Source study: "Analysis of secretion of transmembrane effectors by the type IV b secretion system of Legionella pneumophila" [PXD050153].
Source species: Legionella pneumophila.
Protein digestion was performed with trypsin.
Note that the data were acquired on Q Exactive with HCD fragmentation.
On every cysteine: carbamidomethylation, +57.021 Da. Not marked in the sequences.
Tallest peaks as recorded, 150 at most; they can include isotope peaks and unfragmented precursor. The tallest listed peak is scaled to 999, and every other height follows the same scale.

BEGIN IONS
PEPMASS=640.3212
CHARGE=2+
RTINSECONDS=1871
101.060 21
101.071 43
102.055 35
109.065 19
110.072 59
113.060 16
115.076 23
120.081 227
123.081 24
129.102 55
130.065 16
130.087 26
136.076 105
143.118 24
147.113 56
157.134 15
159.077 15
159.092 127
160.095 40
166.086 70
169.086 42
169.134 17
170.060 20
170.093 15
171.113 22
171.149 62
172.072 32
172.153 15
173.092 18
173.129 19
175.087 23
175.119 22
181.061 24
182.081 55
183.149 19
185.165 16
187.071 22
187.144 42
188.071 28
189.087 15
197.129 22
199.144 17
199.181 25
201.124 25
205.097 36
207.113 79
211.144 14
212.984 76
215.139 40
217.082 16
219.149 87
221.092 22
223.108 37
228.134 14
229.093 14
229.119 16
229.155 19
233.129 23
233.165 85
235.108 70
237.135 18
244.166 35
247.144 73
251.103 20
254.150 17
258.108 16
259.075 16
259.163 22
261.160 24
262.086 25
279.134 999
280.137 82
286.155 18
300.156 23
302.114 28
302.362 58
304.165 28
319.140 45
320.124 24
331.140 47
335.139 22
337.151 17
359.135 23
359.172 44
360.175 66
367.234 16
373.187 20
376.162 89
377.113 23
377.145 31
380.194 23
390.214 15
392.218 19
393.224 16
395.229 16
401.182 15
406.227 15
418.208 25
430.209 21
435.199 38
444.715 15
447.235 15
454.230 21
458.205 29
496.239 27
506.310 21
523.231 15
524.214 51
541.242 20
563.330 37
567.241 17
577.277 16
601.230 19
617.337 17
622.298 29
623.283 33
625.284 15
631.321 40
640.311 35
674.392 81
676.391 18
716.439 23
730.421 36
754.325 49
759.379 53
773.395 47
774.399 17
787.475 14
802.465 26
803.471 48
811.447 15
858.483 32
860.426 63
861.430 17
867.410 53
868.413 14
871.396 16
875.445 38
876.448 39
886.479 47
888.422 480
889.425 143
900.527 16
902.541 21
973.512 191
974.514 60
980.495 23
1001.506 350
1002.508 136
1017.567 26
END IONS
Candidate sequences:
- DYRPVQELPY (near certain)
Mods: none; Calculated mass: 1278.6245 Da; Matched intensity: 42%; Backbone bonds with an ion: 6 of 9; Measured neutral mass: 1278.628 Da
Peak identities: immonium Q = 101.071; immonium E = 102.055; immonium Y = 136.076; y1 = 182.081; a2 = 251.103; y2 = 279.134; y2 isotope = 280.137; b6 2+ = 380.194; y3 = 392.218; b3 = 435.199; b7 2+ = 444.715; int(PVQE) = 454.230; b5 = 631.321; b6 = 759.379; a7 = 860.426; a7 isotope = 861.430; b7-NH3 = 871.396; b7 = 888.422; b7 isotope = 889.425; a8 = 973.512; a8 isotope = 974.514; b8 = 1001.506; b8 isotope = 1002.508